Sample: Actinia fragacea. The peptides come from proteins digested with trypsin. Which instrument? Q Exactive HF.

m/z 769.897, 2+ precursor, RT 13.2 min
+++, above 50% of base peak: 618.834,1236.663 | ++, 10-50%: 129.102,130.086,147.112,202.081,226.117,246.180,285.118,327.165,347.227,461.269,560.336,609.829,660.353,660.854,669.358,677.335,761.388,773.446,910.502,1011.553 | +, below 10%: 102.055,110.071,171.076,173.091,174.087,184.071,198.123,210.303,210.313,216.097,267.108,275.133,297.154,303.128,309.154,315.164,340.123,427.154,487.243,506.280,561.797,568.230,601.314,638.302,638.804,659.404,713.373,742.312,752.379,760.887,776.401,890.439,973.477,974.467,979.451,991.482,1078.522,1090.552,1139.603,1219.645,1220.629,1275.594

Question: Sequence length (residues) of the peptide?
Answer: Residues: 14.

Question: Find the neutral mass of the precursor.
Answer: Neutral mass: 1537.779 Da; formula: (m/z − 1.00728) × 2.

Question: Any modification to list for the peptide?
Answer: No, there is none to report.

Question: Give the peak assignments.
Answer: 147.112 y1 +K, 246.180 y2 +V, 347.227 y3 +T, 461.269 y4 +N, 560.336 y5 +V, 659.404 y6 +V, 773.446 y7 +N, 910.502 y8 +H, 1011.553 y9 +T, 506.280 y9^2+, 1139.603 y10 +Q, 1236.663 y11 +P, 618.834 y11^2+, 669.358 y12^2+ +T, 202.081 b2 +NS, 303.128 b3 +T, 979.451 b9, 1078.522 b10 +V, 129.102 y1-H2O, 130.086 y1-NH3, 561.797 y10-NH3^2+, 1219.645 y11-NH3, 609.829 y11-H2O^2+, 660.353 y12-H2O^2+, 184.071 b2-H2O, 285.118 b3-H2O, 1275.594 b12-H2O, 638.302 b12-H2O^2+, 174.087 a2, 275.133 a3, 760.887 parent-H2O^2+, 761.388 parent-NH3^2+, 198.123 int. PQ-CO, 216.097 int. NT, 226.117 int. PQ, 297.154 int. VNT-H2O, 309.154 int. TPQ-H2O, 315.164 int. VNT, 327.165 int. TPQ, 677.335 int. PQTHNV, 110.071 H immonium, 638.804 b12-H2O^2+ isotope, 660.854 y12-H2O^2+ isotope

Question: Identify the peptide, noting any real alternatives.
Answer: NSTPQTHNVVNTVK (almost certain, 99%)

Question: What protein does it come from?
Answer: Pyruvate dehydrogenase E1 component subunit beta (LOC116303270, A0A6P8IP33, Actinia tenebrosa), residues 346 to 359 (shared; other genes: 1).